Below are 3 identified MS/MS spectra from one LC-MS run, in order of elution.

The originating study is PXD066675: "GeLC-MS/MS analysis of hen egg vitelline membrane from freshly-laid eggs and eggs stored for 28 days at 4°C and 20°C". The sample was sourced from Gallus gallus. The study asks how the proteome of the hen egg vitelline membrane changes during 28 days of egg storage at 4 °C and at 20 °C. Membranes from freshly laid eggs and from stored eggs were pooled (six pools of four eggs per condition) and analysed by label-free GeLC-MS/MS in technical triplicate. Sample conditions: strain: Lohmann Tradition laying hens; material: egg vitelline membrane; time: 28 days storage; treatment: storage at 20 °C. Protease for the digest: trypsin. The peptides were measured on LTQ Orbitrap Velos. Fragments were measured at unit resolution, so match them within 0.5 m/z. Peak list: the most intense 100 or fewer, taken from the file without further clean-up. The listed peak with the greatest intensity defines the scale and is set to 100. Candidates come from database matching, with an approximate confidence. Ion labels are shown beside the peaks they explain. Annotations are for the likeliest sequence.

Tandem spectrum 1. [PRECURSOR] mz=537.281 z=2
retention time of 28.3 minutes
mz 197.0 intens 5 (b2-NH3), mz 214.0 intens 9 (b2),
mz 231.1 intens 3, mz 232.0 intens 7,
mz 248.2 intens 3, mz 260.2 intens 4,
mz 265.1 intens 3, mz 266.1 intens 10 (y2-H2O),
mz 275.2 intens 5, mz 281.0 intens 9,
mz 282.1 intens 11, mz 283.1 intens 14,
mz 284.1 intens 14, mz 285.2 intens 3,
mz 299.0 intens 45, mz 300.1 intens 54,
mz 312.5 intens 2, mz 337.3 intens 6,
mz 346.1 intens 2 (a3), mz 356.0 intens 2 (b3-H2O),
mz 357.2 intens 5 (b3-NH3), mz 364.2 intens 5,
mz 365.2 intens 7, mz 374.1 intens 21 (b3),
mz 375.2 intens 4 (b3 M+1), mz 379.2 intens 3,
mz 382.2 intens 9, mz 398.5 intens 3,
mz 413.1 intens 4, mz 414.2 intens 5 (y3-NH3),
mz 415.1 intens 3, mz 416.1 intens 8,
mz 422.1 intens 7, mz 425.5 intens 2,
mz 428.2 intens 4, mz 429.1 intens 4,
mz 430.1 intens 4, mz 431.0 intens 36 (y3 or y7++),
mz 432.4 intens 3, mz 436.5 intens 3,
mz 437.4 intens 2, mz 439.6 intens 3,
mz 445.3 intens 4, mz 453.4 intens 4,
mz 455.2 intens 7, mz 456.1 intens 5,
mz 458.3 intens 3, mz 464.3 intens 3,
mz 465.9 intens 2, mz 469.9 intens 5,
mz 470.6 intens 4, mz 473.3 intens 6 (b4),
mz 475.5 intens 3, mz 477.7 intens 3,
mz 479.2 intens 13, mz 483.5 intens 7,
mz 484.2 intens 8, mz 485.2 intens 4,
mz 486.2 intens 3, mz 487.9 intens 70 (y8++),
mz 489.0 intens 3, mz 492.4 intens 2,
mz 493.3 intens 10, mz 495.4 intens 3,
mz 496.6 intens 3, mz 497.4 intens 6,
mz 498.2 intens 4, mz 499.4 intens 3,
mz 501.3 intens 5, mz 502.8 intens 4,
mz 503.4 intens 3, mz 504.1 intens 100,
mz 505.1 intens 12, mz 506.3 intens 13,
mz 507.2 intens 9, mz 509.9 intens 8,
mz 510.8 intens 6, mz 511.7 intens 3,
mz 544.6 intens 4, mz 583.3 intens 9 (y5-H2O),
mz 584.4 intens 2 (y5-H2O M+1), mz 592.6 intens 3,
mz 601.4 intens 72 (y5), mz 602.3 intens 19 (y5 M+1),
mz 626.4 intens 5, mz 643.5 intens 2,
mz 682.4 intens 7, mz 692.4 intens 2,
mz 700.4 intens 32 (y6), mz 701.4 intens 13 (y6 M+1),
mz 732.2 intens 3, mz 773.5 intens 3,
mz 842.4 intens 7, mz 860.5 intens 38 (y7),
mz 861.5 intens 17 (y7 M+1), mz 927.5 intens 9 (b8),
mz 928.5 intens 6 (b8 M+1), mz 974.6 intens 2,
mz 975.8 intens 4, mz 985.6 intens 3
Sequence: VNC[+57.0215]VGLFHK
Posterior probability: 99%

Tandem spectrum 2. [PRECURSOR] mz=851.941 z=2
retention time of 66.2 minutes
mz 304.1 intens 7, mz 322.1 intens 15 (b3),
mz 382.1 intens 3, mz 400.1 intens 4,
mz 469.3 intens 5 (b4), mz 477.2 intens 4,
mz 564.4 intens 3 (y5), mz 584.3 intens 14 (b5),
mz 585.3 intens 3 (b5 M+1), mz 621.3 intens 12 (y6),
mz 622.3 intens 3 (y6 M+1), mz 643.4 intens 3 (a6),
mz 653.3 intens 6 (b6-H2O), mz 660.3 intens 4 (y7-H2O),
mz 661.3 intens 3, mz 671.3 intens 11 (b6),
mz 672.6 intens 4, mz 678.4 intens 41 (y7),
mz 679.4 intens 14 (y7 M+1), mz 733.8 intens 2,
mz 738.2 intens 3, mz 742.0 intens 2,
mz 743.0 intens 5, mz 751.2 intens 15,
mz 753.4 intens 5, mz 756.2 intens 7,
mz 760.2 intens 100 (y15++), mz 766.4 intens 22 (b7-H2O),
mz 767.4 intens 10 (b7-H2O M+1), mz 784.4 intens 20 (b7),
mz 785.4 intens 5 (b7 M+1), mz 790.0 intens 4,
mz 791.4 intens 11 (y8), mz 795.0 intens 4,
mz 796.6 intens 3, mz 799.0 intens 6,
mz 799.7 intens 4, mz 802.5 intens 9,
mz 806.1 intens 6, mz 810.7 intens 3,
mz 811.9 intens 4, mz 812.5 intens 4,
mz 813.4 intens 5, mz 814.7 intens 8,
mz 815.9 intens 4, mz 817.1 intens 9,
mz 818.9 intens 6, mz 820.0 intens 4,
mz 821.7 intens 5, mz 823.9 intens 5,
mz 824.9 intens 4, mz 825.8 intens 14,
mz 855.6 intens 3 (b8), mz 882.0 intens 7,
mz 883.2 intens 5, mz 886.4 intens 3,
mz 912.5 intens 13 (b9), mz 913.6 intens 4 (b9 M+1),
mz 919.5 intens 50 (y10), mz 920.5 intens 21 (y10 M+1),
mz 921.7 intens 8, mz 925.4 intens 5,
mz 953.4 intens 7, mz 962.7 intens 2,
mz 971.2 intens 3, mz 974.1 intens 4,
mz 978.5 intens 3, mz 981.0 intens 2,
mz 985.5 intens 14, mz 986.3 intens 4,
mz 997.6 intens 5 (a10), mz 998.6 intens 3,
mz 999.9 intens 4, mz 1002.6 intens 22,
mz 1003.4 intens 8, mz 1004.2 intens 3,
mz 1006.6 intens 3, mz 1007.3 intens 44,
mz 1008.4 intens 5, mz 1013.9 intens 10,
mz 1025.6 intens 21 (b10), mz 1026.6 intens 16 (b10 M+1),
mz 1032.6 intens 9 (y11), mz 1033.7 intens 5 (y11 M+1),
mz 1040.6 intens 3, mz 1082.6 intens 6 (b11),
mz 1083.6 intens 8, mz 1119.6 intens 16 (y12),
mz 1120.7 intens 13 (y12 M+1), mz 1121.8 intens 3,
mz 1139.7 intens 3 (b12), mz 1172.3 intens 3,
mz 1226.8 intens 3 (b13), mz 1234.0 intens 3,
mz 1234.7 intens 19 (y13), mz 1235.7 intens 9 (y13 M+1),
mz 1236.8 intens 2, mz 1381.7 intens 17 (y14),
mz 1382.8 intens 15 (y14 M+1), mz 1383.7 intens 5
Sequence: ALHFDSIAGLGGSTQTK
Posterior probability: 99%

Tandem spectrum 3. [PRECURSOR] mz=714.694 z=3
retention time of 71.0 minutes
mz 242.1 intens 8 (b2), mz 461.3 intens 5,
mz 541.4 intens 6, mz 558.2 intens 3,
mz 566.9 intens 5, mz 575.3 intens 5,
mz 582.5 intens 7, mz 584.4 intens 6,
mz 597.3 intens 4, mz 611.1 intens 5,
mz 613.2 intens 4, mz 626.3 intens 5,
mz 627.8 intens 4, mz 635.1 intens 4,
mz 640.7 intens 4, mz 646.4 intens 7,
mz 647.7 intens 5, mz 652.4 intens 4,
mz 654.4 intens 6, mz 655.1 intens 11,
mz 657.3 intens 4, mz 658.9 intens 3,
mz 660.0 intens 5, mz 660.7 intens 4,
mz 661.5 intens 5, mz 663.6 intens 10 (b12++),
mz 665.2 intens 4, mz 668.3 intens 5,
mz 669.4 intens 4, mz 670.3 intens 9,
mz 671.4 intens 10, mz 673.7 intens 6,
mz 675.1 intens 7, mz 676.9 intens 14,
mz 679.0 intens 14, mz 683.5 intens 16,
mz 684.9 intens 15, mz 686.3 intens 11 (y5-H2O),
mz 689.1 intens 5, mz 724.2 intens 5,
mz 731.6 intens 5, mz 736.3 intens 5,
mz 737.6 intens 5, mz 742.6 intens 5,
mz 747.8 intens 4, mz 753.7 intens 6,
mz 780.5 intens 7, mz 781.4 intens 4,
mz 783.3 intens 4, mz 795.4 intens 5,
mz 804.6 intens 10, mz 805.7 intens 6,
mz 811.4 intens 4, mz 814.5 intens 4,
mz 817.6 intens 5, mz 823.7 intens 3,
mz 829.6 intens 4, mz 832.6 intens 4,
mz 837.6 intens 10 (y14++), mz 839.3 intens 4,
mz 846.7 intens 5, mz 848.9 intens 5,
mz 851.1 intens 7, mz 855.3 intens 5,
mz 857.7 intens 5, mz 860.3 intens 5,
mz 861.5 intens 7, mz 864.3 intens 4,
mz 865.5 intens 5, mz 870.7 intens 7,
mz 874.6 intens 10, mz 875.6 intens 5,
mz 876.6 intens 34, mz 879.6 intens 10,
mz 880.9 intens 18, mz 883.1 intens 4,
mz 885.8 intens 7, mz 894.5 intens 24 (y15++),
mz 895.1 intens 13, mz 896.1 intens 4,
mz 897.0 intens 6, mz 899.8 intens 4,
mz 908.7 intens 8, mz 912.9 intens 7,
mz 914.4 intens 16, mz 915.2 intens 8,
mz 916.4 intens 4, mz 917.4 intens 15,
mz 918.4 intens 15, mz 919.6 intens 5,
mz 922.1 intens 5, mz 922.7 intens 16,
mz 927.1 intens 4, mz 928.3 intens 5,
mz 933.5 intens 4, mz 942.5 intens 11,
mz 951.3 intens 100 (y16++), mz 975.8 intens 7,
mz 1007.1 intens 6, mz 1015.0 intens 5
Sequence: LQLNNLRAEDTGIYYC[+57.0215]AK
Posterior probability: 99%